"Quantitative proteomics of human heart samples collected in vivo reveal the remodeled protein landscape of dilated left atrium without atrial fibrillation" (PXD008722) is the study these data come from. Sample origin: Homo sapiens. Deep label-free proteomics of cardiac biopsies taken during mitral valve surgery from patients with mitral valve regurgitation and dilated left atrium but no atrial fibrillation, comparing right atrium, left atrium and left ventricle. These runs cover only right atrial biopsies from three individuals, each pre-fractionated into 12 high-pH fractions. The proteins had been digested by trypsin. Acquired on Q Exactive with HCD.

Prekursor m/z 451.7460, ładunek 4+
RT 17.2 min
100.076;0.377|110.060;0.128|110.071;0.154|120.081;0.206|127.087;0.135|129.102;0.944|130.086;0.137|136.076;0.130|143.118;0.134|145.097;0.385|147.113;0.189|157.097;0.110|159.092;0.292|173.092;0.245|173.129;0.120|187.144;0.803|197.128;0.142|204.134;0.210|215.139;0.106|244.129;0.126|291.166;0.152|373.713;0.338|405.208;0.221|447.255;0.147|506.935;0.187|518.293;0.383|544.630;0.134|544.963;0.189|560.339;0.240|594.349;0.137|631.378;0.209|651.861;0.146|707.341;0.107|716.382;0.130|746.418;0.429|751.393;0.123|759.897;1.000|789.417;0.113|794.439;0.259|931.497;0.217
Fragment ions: 147.113 y(1), 291.166 y(3), 405.208 y(4), 518.293 y(5), 631.378 y(6), 794.439 y(7), 931.497 y(8), 594.349 y(10)^2, 651.861 y(11)^2, 716.382 y(12)^2, 759.897 y(13)^2, 506.935 y(13)^3, 544.630 y(14)^3, 173.092 b(2), 129.102 y(1)-18, 130.086 y(1)-17, 751.393 y(13)-17^2, 145.097 a(2), 187.144 internal-TL-28, 197.128 internal-TL-18, 215.139 internal-TL, 244.129 internal-DK, 110.071 immonium H, 136.076 immonium Y, 544.963 y(14)^3 M+1
Putative IDs:
1. ATLSEDKKHYILNGSK: 0.99
Elemental formula: C79H130N22O26
Backbone bonds with an ion: 12 of 15
From protein: Complex I assembly factor ACAD9, mitochondrial (ACAD9, Q9H845)
Position in protein: 196-211
Protein's organism: Homo sapiens
Precursor neutral mass: 1802.955 Da
Residues the ladder does not order: A1-T2, G14-S15